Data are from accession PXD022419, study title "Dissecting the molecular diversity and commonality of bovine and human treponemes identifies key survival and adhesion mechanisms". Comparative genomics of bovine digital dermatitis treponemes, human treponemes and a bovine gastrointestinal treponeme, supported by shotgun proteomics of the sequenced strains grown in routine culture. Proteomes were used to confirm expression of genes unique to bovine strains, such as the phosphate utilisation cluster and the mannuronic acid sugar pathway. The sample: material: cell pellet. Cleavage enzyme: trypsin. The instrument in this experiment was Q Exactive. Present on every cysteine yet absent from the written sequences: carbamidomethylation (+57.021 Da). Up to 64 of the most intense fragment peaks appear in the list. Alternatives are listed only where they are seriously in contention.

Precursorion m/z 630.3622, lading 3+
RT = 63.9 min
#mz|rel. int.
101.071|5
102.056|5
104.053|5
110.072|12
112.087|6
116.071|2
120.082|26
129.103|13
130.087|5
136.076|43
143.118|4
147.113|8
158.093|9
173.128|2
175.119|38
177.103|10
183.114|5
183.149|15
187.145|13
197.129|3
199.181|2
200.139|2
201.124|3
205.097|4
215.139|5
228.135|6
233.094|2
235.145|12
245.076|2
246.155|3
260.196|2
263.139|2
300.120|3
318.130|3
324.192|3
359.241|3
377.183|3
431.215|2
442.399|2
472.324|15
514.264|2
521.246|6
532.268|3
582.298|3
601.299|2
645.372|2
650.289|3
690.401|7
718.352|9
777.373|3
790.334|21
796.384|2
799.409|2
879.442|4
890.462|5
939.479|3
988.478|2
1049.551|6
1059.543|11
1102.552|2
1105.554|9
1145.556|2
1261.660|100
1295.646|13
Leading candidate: KQIYDEIVPISTELLK, probability 0.90
Formula: C87H145N19O27; Monoisotopic mass: 1888.0557 Da; Precursor mass error: +4.8 ppm; Share of listed intensity explained: 20%; Bond coverage: 6 of 15; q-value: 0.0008
Ion assignments:
| m/z | ion |
|---|---|
| 147.11 | y1 |
| 260.20 | y2 |
| 187.15 | y3²⁺ |
| 690.40 | y6 |
| 777.37 | b6 |
| 890.46 | b7 |
| 129.10 | y1-H2O |
| 130.09 | y1-NH3 |
| 101.07 | imm. Q |
| 102.06 | imm. E |
| 136.08 | imm. Y |